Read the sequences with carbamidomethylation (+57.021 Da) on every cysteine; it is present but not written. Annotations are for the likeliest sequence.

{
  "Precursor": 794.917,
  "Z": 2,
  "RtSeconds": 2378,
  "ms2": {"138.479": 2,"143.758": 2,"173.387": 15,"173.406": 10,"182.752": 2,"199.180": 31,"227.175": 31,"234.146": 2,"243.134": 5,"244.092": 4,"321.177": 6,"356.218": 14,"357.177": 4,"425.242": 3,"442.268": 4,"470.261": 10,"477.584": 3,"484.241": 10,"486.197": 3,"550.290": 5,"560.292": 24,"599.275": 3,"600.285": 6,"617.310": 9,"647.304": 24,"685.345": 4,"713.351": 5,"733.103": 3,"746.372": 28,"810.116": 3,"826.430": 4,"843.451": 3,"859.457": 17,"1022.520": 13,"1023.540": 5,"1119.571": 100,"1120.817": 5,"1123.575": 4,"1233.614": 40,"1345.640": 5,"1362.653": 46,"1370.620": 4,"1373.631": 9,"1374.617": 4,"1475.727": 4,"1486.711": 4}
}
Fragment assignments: 234.146 y2 +SK, 321.177 y3 +S, 484.241 y4 +Y, 647.304 y5 +Y, 746.372 y6 +V, 859.457 y7 +I, 1022.520 y8 +Y, 1119.571 y9 +P, 560.292 y9++, 1233.614 y10 +N, 617.310 y10++, 1362.653 y11 +E, 227.175 b2 +IL, 356.218 b3 +E, 470.261 b4 +N, 1345.640 y11-NH3, 550.290 b5-NH3, 713.351 b6-NH3, 826.430 b7-NH3, 199.180 a2, 442.268 a4, 243.134 internal LE, 244.092 internal EN, 357.177 internal LEN
Peptide candidates:
1) ILENPYIVYYSSK	0.99
Calculated mass: 1587.8185 Da
Protein match: Chaperonin GroEL (groEL2, A0A0D8FX83)
Location: 212-224
Organism: Ferrimicrobium acidiphilum
Precursor neutral mass: 1587.819 Da
Cleavage: one end was not made by the enzyme
Order not shown by the fragments: S12-K13

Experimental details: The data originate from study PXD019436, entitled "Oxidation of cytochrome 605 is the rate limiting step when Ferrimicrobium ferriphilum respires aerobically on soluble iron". The sample comes from Ferrimicrobium acidiphilum DSM 19497. Conditions of this sample: run type: fraction series; strain: DSM 19497; material: cells; fraction: basic reverse phase fraction 02. Digested with trypsin. Measured on Orbitrap Fusion (HCD).